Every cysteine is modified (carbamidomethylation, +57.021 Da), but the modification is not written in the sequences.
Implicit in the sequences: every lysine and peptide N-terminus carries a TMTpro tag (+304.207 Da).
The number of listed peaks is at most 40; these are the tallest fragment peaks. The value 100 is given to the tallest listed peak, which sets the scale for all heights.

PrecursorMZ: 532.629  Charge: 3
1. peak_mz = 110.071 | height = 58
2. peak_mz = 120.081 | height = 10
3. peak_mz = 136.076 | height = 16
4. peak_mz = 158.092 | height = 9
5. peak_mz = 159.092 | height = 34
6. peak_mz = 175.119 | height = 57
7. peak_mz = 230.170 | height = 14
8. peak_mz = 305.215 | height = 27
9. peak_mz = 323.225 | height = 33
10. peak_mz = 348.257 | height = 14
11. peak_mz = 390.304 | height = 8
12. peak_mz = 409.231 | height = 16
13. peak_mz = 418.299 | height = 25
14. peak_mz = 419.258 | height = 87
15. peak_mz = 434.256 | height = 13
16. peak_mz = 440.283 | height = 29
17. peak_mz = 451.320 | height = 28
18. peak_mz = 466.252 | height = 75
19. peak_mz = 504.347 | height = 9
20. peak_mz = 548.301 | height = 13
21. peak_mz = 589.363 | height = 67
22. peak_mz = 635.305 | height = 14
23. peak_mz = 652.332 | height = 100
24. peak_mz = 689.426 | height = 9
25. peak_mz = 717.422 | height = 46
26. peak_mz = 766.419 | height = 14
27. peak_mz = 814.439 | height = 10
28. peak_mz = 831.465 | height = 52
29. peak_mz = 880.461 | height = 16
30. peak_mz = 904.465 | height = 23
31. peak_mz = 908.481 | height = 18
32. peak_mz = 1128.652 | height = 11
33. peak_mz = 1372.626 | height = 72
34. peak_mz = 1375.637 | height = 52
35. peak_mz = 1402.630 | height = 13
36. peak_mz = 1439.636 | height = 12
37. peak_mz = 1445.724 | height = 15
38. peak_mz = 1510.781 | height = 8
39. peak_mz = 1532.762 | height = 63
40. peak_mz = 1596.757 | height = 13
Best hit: NLGQNLWGPHR
Confidence in the match: 99%
Formula: C65[13C]7H111N21[15N]2O18; Explained intensity: 56%; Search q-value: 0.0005; Observed mass: 1594.865 Da; Order not shown by the fragments: L2-G3, P9-H10
Ion assignments:
mz,ion
175.119,y_1
409.231,y_3
466.252,y_4
652.332,y_5
419.258,b_1
589.363,b_3
717.422,b_4
831.465,b_5
158.092,y_1-NH3
635.305,y_5-NH3
814.439,b_5-NH3
504.347,a_2
689.426,a_4
110.071,imm. H
159.092,imm. W
305.215,cleaved tag

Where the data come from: The sample was taken from Rattus norvegicus. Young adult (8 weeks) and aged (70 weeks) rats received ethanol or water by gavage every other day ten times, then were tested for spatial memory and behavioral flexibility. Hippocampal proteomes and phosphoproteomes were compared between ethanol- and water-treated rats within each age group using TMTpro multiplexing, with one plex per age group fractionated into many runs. Experimental condition: material: hippocampus; time: aged (70 weeks old at start); tmt mix: ethanol gavage and water gavage rats; fraction: 13. Proteolysis was carried out with trypsin. Note that the instrument was Q Exactive HF.